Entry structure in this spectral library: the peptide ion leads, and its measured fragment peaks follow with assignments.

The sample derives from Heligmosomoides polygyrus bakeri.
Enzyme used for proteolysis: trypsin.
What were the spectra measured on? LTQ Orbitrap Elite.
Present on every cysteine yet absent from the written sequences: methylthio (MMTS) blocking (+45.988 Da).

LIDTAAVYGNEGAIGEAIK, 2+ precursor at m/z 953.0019
147.112 5 [y1]
199.175 24
217.082 6 [int DT]
227.174 13 [b2]
242.145 3
244.126 9
260.192 5
270.108 9 [int DTA-18]
288.119 9 [int DTA]
312.158 5
315.193 3
331.228 8
333.173 2
342.202 15 [b3]
355.228 3
357.196 5
359.157 24 [int DTAA]
383.193 9
401.203 12 [int IDTA]
425.239 7 [b4-18]
440.227 4
443.250 11 [b4]
454.231 6
456.284 3
458.225 16
460.279 3 [y4]
472.241 27
486.292 6 [a5]
496.277 11 [b5-18]
514.288 13 [b5]
517.299 26 [y5]
540.304 3
543.307 3
553.299 6
557.330 4 [a6]
567.315 8 [b6-18]
571.309 21
585.325 29 [b6]
595.289 3
621.292 3
630.383 10 [y6]
639.374 3
656.398 3 [a7]
666.382 6 [b7-18]
684.393 15 [b7]
701.421 3 [y7]
734.374 5
748.389 2
758.442 15 [y8]
799.360 2
829.444 3 [b8-18]
847.460 3 [b8]
887.484 7 [y9]
962.418 3
1001.526 12 [y10]
1058.547 62 [y11]
1075.508 3
1204.589 5 [b12]
1221.610 100 [y12]
1320.679 38 [y13]
1391.716 38 [y14]
1462.756 11 [y15]
1563.798 4 [y16]
1678.828 6 [y17]
Posterior probability: 0.99

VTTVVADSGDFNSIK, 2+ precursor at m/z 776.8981
110.070 3
147.112 8 [y1]
155.110 4
171.118 8
173.128 21 [a2]
183.112 11 [b2-18]
185.105 3
188.102 3
199.144 5 [int VV]
201.123 27 [b2]
216.097 5
258.136 3
266.150 17
284.160 68 [b3-18]
299.145 12
300.206 5
302.171 20 [b3]
317.181 31
327.100 4
337.217 5
347.229 5 [y3]
355.216 9
357.187 4
365.219 6
373.238 16
383.229 38 [b4-18]
401.235 36 [b4]
448.181 5
454.265 5
472.286 6
482.299 6 [b5-18]
501.255 13
505.243 5
535.297 3
576.778 4 [y11^2]
608.337 10 [y5]
620.818 8
632.785 13
633.322 13
723.346 4
743.866 7
759.369 4
766.857 5
780.388 14 [y7]
808.333 6
837.393 8
867.422 26 [y8]
895.376 16
948.395 4
953.348 12
966.435 6
982.447 47 [y9]
990.477 4
1008.459 5
1035.475 6 [y10-18]
1038.429 4
1053.484 100 [y10]
1066.434 21
1095.491 18
1134.544 5 [y11-18]
1152.552 81 [y11]
1251.621 15 [y12]
1264.563 10
1352.669 12 [y13]
Posterior probability: 0.99

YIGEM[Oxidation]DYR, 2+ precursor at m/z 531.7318
110.072 4
112.093 2
117.065 3
120.080 1
122.009 4
129.097 10
136.075 72 [immonium Y]
141.074 1
143.106 2
145.060 23
147.095 5
159.077 2
169.092 1
171.084 9
175.117 12 [y1]
187.085 3
193.049 4
201.105 2
204.135 1
207.049 2
216.098 24
221.037 2
223.108 2
234.124 3
244.163 9
249.159 100 [a2]
277.154 12 [b2]
289.130 2
300.152 1
302.141 2
312.159 1
324.118 1
338.182 24 [y2]
343.174 1
365.114 1
393.654 2 [y6^2]
425.163 2
450.199 8 [y7^2]
453.209 2 [y3]
455.194 1
463.258 1
480.206 1
503.274 2
526.212 2
536.247 3 [y4-64]
577.259 10
583.234 5
600.245 5 [y4]
640.255 10
660.774 3
665.292 2 [y5-64]
697.276 29
718.385 2
722.311 46 [y6-64]
729.287 4 [y5]
768.296 2 [y6-18]
786.309 80 [y6]
817.459 5
835.396 4 [y7-64]
846.276 22
886.356 2
899.394 8 [y7]
917.308 3
1038.487 2
Posterior probability: 0.99

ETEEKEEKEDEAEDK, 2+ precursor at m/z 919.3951
147.113 3 [y1]
213.088 2 [b2-18]
262.140 11 [y2]
462.219 5 [y4]
591.262 6 [y5]
675.307 6 [y11^2]
706.292 4 [y6]
739.829 9 [y12^2]
746.323 5 [b6]
788.836 4 [b13^2]
804.353 6 [y13^2]
835.335 7 [y7]
846.345 15 [b14^2]
854.871 10 [y14^2]
875.370 4 [b7]
901.389 8
910.390 100 [parent-18^2]
963.431 5 [y8]
1003.463 3 [b8]
1092.467 8 [y9]
1221.514 11 [y10]
1349.610 5 [y11]
Posterior probability: 0.99

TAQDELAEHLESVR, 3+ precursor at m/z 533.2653
101.070 20 [immonium Q]
110.071 7 [immonium H]
120.080 2
127.086 2
130.064 3
145.096 77 [a2]
147.116 3
173.091 36 [b2]
175.118 7 [y1]
187.119 2
200.102 7 [int AQ]
204.134 2
217.084 3 [int ES]
227.072 6
245.079 10 [int DE]
288.141 2
301.151 3 [b3]
309.126 100
315.133 3 [int AQD]
338.134 2
356.108 6
358.161 6 [int DEL]
361.219 10 [y3]
370.706 18 [y6^2]
373.136 9 [int QDE]
375.246 2
403.177 2
409.205 3
414.271 2
416.177 2 [b4]
423.196 2
426.222 6 [y7-18^2]
429.199 3 [int DELA]
435.228 10 [y7^2]
451.212 2
469.898 31
470.736 45
475.898 6
486.220 3 [int QDEL]
490.263 17 [y4]
493.904 4
527.289 31 [y9^2]
540.231 3
557.254 2
582.805 13 [y10-18^2]
591.810 21 [y10^2]
603.347 20 [y5]
637.352 2
640.315 4 [y11-18^2]
649.323 68 [y11^2]
695.835 6
704.841 83 [y12-17^2]
713.352 40 [y12^2]
731.353 6
740.406 23 [y6]
748.871 16 [y13^2]
751.410 4
806.337 2
817.408 3
869.448 18 [y7]
940.485 24 [y8]
1053.569 8 [y9]
1182.612 4 [y10]
1297.644 3 [y11]
Posterior probability: 0.99

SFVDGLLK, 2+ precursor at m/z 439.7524
106.049 2
110.071 2
120.080 19 [immonium F]
130.082 2
136.075 6
147.106 6
160.043 10
162.090 4
176.071 3
207.112 100 [a2]
217.069 2
219.144 4
225.098 1
235.107 19 [b2]
242.186 1 [y2-18]
247.136 1
260.197 10 [y2]
263.102 6
272.124 5 [int VDG]
283.145 4
286.140 7 [int DGL]
288.201 2
335.111 3
339.202 1
357.213 5
369.172 1
381.214 2
385.207 6 [int VDGL]
396.231 2 [y7^2]
399.220 4 [int DGLL]
407.738 2
422.232 1
430.302 10 [y4]
470.298 2
496.240 1
498.293 2
514.299 3
538.274 2
545.330 21 [y5]
573.274 1
626.387 1 [y6-18]
644.395 53 [y6]
651.356 2
791.468 3 [y7]
Posterior probability: 0.99